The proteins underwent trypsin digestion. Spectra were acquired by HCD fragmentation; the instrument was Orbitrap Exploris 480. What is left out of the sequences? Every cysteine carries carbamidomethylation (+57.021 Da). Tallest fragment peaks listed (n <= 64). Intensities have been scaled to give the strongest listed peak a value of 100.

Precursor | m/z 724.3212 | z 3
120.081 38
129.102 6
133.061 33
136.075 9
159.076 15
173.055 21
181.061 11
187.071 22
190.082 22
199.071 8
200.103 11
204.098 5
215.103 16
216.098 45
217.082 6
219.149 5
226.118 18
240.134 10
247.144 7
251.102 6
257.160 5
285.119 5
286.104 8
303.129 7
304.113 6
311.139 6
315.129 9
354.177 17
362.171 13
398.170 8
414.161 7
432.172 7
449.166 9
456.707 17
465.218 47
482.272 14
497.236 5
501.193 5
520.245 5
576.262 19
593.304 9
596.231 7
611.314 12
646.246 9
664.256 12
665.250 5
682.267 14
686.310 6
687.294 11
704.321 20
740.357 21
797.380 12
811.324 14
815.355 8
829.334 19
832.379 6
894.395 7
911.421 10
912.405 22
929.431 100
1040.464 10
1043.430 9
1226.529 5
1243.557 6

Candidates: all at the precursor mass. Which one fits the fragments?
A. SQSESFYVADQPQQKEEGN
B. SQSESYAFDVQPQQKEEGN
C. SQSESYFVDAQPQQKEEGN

SQSESYFVDAQPQQKEEGN (C). Series b and y, matched ions: 12 for A, 11 for B and 14 for C.

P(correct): 99%
Matched peaks: y1 133.06 | y2 190.08 | y5 576.26 | y6 704.32 | y7 832.38 | y8 929.43 | y8^2 465.22 | y11 1243.56 | b2 216.10 | b3 303.13 | b4 432.17 | b6 682.27 | b7 829.33 | b9 1043.43 | y2-NH3 173.06 | y6-H2O 686.31 | y6-NH3 687.29 | y7-NH3 815.36 | y8-H2O 911.42 | y8-NH3 912.41 | y8-NH3^2 456.71 | y9-NH3 1040.46 | y9-H2O^2 520.25 | y11-NH3 1226.53 | b2-NH3 199.07 | b3-H2O 285.12 | b3-NH3 286.10 | b4-H2O 414.16 | b5-H2O 501.19 | b6-H2O 664.26 | b7-H2O 811.32 | int(DA-CO) 159.08 | int(DA) 187.07 | int(AQ) 200.10 | int(VD) 215.10 | int(SE) 217.08 | int(FV-CO) 219.15 | int(QP) 226.12 | int(FV) 247.14 | int(SY) 251.10 | int(QK) 257.16 | int(SES) 304.11 | int(YF) 311.14 | int(DAQ) 315.13 | int(QPQ) 354.18 | int(FVD) 362.17 | int(SYF) 398.17 | int(PQQK) 482.27 | int(SYFV) 497.24 | int(PQQKE) 611.31 | int(PQQKEE) 740.36 | F immonium 120.08 | Y immonium 136.08